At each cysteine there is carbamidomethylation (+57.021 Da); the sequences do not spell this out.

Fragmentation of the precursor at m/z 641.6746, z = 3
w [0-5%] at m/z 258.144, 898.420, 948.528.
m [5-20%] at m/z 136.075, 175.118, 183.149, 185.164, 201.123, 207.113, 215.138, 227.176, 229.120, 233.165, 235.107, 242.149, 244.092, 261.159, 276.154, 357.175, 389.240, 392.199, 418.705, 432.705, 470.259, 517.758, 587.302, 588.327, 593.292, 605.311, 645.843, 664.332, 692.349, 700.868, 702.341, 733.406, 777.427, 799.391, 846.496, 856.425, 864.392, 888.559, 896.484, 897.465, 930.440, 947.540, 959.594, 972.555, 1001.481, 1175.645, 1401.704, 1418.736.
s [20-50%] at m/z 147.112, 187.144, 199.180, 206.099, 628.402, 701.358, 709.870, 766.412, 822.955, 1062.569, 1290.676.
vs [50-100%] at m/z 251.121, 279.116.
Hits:
1) MFLLQDIDTIKTDLEK | 99%
PTMs: none
Molecular formula: C86H143N19O28S
Precursor mass error: -2.6 ppm
Intensity explained: 70%
Cleavages seen: 14 of 15
Neutral mass: 1922.002 Da
Order not shown by the fragments: T12-D13
Annotated peaks: y1 at 147.112; int(TI-CO) at 187.144; int(LL-CO) at 199.180; int(TI) at 215.138; int(LL) at 227.176; int(FL-CO) at 233.165; int(LQ) at 242.149; int(QD) at 244.092; a2 at 251.121; y2-H2O at 258.144; int(FL) at 261.159; y2 at 276.154; b2 at 279.116; int(LQD) at 357.175; y3 at 389.240; b3 at 392.199; int(LLQD) at 470.259; y5-H2O at 587.302; y10²⁺ at 588.327; y5 at 605.311; y11²⁺ at 645.843; y12-H2O²⁺ at 700.868; y12-NH3²⁺ at 701.358; y12²⁺ at 709.870; y6 at 733.406; y13²⁺ at 766.412; y14²⁺ at 822.955; y7 at 846.496; y15²⁺ at 896.484; y8 at 947.540; y9 at 1062.569; y10 at 1175.645; y11 at 1290.676; y12-NH3 at 1401.704; y12 at 1418.736
Likely co-fragmented peptide: KEESDLLDAFIATDVMK/3 at m/z 642.32, with y5 at 593.292; y6 at 664.332; b8 at 930.440; b9 at 1001.481

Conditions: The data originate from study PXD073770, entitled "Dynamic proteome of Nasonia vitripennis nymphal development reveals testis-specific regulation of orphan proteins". Material from Nasonia vitripennis was analysed. The sample was digested using trypsin. Mass spectrometer: Q Exactive HF.